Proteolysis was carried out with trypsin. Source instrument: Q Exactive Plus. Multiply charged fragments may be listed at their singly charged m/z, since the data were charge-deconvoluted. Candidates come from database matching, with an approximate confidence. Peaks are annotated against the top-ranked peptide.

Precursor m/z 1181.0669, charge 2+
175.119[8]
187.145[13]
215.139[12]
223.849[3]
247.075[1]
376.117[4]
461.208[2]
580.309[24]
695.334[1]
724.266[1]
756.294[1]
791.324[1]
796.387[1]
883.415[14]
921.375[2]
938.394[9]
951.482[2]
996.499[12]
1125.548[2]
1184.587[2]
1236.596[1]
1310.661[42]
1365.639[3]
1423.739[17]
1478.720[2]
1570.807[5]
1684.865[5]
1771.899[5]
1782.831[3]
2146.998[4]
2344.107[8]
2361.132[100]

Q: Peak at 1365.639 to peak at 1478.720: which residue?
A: The gap amounts to 113.081; the matching residue is leucine or isoleucine (L/I) at residue mass 113.084.

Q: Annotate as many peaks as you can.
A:
175.119: y1
187.145: a2
215.139: b2
247.075: MD internal
376.117: MDE internal
461.208: b4
580.309: y4
695.334: y5
791.324: b7
796.387: y6
883.415: y7
921.375: b8-NH3
938.394: b8
996.499: y8
1125.548: y9
1236.596: b11
1310.661: y11
1365.639: b12
1423.739: y12
1478.720: b13
1570.807: y13
1684.865: y14
1771.899: y15
2146.998: y18
2361.132: precursor

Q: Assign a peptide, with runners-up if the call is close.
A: TIMDESNFIKGEISTDYLER
Conf.: 0.99

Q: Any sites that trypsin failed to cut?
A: The count is 1, after K10.

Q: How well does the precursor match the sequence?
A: The expected m/z is 1181.0676, making the error -0.6 ppm.

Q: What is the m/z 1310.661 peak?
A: m/z 1310.661, ion y11, the last 11 residues (KGEISTDYLER), charge 1+.

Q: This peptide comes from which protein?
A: Acetyl-CoA/propionyl-CoA carboxylase, biotin carboxylation subunit (accC, A0A060HJZ9), residues 427 to 446.